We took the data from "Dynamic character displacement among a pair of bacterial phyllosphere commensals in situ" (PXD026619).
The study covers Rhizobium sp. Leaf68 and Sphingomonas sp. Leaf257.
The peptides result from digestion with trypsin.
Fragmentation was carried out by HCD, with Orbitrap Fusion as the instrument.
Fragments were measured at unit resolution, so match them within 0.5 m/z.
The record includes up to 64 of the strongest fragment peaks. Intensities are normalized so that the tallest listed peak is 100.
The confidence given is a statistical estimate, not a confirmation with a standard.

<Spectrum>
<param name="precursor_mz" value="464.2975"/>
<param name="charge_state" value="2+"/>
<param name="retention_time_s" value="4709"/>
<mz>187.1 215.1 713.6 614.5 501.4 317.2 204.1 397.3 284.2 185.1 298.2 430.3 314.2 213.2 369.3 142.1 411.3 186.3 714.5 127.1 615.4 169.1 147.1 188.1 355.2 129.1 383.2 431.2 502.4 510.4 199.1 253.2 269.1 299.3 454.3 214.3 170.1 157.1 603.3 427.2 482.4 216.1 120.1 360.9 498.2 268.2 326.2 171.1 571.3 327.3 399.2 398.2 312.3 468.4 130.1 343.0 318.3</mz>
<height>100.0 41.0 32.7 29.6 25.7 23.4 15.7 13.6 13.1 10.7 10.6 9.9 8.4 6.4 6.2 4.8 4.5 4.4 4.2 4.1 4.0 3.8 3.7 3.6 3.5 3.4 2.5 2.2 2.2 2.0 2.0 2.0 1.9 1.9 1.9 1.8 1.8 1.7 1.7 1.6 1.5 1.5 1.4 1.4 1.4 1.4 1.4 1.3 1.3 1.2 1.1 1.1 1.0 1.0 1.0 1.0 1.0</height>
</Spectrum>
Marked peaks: 147.1: y1, 204.1: y2, 317.2: y3, 430.3: y4, 501.4: y5, 614.5: y6, 713.6: y7, 215.1: b2, 314.2: b3, 129.1: y1-H2O, 187.1: a2, 431.2: y4 iso1, 502.4: y5 iso1, 615.4: y6 iso1, 714.5: y7 iso1
Top hit: DVVLAIIGK
Certainty: 99%
Other contenders: none in contention
PTMs: none | Monoisotopic mass: 926.5801 Da | Mass error: +0.4 ppm | Explained intensity: 70% | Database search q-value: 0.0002 | Source protein: 3-isopropylmalate dehydratase large subunit (leuC, A0A7Y7QTC1) | Precursor neutral mass: 926.580 Da | Order not fixed by the main ion series: D1-V2